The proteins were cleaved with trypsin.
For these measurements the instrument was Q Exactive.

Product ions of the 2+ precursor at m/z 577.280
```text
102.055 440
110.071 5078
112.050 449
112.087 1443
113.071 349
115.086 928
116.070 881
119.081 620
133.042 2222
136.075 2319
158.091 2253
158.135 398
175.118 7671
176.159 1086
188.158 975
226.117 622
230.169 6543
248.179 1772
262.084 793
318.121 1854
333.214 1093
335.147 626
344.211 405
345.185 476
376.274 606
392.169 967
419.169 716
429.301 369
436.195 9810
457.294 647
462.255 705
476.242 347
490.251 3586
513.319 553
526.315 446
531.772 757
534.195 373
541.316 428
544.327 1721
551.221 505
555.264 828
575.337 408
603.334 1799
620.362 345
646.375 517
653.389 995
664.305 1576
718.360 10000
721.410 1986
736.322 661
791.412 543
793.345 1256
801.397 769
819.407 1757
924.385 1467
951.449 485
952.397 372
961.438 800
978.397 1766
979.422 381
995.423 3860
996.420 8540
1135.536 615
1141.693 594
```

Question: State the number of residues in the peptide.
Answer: 7 residues long.

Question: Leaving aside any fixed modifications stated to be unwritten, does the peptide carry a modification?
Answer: Yes, this peptide carries a TMT 6/10/11-plex tag on the N-terminus and carbamidomethylation on C6.

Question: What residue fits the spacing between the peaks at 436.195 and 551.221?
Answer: Gap 115.026: aspartate (D), residue mass 115.027.

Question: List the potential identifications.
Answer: [TMT6plex]-MELDTC[Carbamidomethyl]R
How sure: confident, 99%

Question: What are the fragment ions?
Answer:
102.06	Imm-E
112.09	Imm-R-17
133.04	Imm-C(cam)
158.09	y1-17
175.12	y1
230.17	whole tag
262.08	TC[Carbamidomethyl] internal
318.12	y2-17
333.21	a1
335.15	y2
419.17	y3-17
436.20	y3
462.26	a2
490.25	b2
534.20	y4-17
551.22	y4
575.34	a3
603.33	b3
664.31	y5
718.36	b4
791.41	a5
793.35	y6
801.40	b5-18
819.41	b5

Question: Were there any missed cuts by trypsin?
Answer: Missed cleavages: none.

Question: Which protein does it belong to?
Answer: Coiled-coil domain-containing protein 6 (NEMVEDRAFT_v1g173973, A7SSV3), residues 48 to 54.

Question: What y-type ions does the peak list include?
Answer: y1, y2, y3, y4, y5 and y6.

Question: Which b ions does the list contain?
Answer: b2, b3, b4 and b5.